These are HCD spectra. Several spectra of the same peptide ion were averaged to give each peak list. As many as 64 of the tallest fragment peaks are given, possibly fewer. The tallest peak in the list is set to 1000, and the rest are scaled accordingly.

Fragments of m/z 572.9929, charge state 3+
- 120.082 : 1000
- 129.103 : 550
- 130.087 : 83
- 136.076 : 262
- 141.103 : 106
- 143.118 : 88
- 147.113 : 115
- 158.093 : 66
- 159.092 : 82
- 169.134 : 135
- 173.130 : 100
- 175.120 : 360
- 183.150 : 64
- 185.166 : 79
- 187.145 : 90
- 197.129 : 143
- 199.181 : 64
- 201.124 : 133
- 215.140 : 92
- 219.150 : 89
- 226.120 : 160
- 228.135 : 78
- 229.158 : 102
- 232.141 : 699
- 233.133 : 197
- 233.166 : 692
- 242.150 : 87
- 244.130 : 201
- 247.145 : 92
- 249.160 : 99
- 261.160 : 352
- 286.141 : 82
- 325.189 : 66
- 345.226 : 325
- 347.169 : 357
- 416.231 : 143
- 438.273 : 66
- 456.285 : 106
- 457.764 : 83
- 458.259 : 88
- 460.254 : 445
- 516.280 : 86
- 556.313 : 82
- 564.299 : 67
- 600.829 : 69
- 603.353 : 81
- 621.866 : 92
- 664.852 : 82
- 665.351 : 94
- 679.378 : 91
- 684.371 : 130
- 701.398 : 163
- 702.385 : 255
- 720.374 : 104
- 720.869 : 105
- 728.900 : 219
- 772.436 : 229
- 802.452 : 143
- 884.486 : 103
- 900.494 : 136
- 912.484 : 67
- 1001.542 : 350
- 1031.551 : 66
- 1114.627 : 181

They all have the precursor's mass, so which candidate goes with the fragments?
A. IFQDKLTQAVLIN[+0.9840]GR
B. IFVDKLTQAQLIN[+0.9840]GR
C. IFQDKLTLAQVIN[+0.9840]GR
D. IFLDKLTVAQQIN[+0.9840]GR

Pick B, IFVDKLTQAQLIN[+0.9840]GR.

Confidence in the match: 99%
Annotation: immonium F = 120.082, y1-NH3 = 158.093, y1 = 175.120, internal LT-CO = 187.145, internal LT-H2O = 197.129, internal LT = 215.140, internal FV-CO = 219.150, y2 = 232.141, a2 = 233.166, internal QL = 242.150, internal DK = 244.130, internal FV = 247.145, b2 = 261.160, internal IN[+0.9840]G = 286.141, y3 = 347.169, internal VDKL = 456.285, internal DKLT = 458.259, y4 = 460.254, y5-NH3 = 556.313, b5 = 603.353, y11++ = 621.866, y12++ = 679.378, y6-NH3 = 684.371, y6 = 701.398, y7 = 772.436, y14++ = 802.452, y8 = 900.494, y9 = 1001.542, y10 = 1114.627